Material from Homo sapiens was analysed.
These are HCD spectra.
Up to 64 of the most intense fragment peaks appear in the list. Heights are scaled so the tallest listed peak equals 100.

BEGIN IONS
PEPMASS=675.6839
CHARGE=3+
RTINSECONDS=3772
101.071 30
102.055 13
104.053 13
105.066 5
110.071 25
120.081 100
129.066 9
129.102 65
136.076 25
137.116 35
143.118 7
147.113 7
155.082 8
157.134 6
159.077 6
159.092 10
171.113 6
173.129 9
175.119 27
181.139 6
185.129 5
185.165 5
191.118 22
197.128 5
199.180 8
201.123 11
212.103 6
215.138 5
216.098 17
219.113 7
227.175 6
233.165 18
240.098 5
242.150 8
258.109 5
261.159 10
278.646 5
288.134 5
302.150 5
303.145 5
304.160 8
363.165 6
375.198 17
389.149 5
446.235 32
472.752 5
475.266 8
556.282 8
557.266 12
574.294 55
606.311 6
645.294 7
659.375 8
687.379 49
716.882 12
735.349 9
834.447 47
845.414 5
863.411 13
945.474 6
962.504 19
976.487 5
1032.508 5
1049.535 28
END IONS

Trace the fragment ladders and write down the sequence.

The 3+ precursor ion, m/z 675.6839, has neutral mass 2024.030 Da.

Reading from the C-terminal end, the y series starts at water plus a proton (19.018):
y1 175.119: +156.101 = R
y2 304.160: +129.041 = E
y3 375.198: +71.038 = A
y4 446.235: +71.037 = A
y5 574.294: +128.059 = Q
y6 687.379: +113.085 = L/I
y7 834.447: +147.068 = F
y8 962.504: +128.057 = Q
y9 1049.535: +87.031 = S
Last y ion to whole peptide (MH+): 975.50 = a gap that this step does not resolve

b ions in order from the N-terminus, measured from a proton (1.007):
b2 219.113: +218.106 = a gap (could be A + F, in either order)
b4 475.266: +256.153 = a gap (could be K + Q, in either order)
b5 606.311: +131.045 = M
b6 735.349: +129.038 = E
b7 863.411: +128.062 = Q
b8 976.487: +113.076 = L/I

Result: [218.106 Da][256.153 Da]MEQLSQFLQAAER, incomplete where a mass is shown. I and L are not distinguished.

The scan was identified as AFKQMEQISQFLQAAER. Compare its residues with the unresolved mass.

218.106: AF, 218.106 by calculation
256.153: KQ, 256.154 by calculation
Its calculated mass is 2024.015 Da, and the precursor gives 2024.030.

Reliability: good
Fragment ions: 101.071 immonium Q | 102.055 immonium E | 104.053 immonium M | 120.081 immonium F | 173.129 IS-CO internal | 175.119 y1 | 191.118 a2 | 201.123 IS internal | 216.098 SQ internal | 219.113 b2 | 233.165 FL-CO internal | 240.098 EQ-H2O internal | 242.150 QI internal | 258.109 EQ internal | 261.159 FL internal | 278.646 y5-H2O++ | 304.160 y2 | 363.165 SQF internal | 375.198 y3 | 389.149 QME internal | 446.235 y4 | 472.752 y8-H2O++ | 475.266 b4 | 556.282 y5-H2O | 557.266 y5-NH3 | 574.294 y5 | 606.311 b5 | 687.379 y6 | 735.349 b6 | 834.447 y7 | 863.411 b7 | 945.474 y8-NH3 | 962.504 y8 | 976.487 b8 | 1032.508 y9-NH3 | 1049.535 y9